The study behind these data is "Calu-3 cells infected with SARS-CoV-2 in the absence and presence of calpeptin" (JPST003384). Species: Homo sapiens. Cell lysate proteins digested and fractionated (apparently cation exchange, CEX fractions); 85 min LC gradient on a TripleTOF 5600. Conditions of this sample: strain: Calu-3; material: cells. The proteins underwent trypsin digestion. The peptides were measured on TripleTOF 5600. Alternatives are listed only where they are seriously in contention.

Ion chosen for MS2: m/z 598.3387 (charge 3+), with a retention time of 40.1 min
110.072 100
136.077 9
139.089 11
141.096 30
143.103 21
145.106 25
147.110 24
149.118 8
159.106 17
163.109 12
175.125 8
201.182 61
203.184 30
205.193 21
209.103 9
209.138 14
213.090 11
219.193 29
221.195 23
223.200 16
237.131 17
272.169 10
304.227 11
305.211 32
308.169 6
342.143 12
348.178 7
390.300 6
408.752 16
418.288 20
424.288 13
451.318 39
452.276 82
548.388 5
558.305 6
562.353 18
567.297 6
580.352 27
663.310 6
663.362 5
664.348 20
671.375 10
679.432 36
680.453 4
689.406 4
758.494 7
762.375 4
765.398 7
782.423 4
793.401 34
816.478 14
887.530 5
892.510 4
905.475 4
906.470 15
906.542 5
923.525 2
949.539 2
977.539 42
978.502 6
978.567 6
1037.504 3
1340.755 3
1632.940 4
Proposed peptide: [iTRAQ8plex]-FPDELAHVEK[iTRAQ8plex]
Est. probability: 0.99
Close rivals: -
Modifications: an iTRAQ 8-plex tag on the N-terminus and an iTRAQ 8-plex tag on K10
Formula: C68[13C]14H129N19[15N]2O23
Precursor error: -2.1 ppm
Matched intensity: 49%
Bonds covered: 8 of 9
Source protein: Protein diaphanous homolog 1 (DIAPH1, O60610)
Measured neutral mass: 1791.994 Da
Assignments: H immonium 110.07; int. AH 209.10; whole tag 305.21; int. AHV 308.17; y4++ 408.75; a1 424.29; y1 451.32; b1 452.28; y2-H2O 562.35; y2 580.35; int. PDELAH 663.31; b3 664.35; y9++ 671.38; y3 679.43; b4 793.40; y4 816.48; y5 887.53; b5 906.47; b6 977.54